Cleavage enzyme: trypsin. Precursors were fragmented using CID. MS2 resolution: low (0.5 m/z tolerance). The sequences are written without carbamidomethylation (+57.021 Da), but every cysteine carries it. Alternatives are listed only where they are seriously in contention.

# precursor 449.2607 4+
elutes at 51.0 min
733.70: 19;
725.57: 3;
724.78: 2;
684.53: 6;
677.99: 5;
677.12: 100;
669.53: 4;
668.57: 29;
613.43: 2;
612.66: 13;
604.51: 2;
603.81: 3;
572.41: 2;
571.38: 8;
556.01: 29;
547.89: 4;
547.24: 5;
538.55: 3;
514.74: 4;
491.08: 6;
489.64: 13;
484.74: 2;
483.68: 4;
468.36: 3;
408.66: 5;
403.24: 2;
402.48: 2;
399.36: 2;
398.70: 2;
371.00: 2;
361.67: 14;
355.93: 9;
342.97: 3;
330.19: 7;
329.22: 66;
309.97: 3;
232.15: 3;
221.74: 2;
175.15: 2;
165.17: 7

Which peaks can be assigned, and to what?
175.15 = y1 +R, 232.15 = y2 +G, 329.22 = y3 +P, 571.38 = y5 +EL, 684.53 = y6 +L, 399.36 = y7^2 +L, 556.01 = b9^2, 612.66 = b10^2 +L, 677.12 = b11^2 +E, 733.70 = b12^2 +L, 489.64 = b12^3, 572.41 = y5 M+1

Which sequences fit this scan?
- KPITHWHPLLELPGR [99%]

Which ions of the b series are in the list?
b9, b10, b11 and b12.

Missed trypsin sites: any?
No, none.

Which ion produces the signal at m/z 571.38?
m/z 571.38 is due to y5, that is, the last 5 residues (ELPGR), charge 1+.

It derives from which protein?
Synaptotagmin-10 (Syt10, Q9R0N4, Mus musculus), residues 490 to 504 (not unique: other genes encoding it, 1).